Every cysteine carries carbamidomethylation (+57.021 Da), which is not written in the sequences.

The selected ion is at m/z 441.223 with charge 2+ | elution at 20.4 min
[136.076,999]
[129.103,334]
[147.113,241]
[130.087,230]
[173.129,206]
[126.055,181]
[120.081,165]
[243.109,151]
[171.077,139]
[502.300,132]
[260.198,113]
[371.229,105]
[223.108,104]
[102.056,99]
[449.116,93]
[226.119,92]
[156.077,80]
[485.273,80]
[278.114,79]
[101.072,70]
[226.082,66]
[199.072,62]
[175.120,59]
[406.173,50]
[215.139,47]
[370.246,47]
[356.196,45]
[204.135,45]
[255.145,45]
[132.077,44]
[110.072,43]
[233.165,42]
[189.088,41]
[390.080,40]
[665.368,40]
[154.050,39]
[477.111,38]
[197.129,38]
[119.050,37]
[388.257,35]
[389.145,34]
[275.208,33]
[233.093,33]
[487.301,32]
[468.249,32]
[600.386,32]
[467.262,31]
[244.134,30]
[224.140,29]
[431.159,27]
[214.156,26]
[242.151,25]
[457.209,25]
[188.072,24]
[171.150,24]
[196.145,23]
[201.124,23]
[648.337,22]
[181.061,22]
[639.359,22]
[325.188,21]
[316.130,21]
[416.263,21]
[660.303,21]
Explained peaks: 101.072 Q immonium; 102.056 a1; 129.103 y1-H2O; 130.087 y1-NH3; 136.076 Y immonium; 147.113 y1; 189.088 a2; 199.072 b2-H2O; 214.156 QL-CO internal; 242.151 QL internal; 243.109 NQ internal; 260.198 y2; 278.114 YN internal; 356.196 NQL internal; 370.246 y3-H2O; 371.229 y3-NH3; 388.257 y3; 406.173 YNQ internal; 485.273 y4-NH3; 502.300 y4; 648.337 y5-NH3; 665.368 y5
Peptide call: ESYNQLK
Confidence in the match: 99%
Theoretical neutral mass: 880.4290 Da
Matched intensity: 58%
Cleavages seen: 5 of 6
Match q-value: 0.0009
Species: Drosophila melanogaster
Precursor neutral mass: 880.431 Da
Order not fixed by the main ion series: E1-S2

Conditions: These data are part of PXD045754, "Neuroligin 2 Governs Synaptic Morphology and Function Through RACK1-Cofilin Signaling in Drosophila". The origin of the sample is Drosophila melanogaster. The digest was prepared with trypsin. Data were collected with HCD fragmentation on Q Exactive.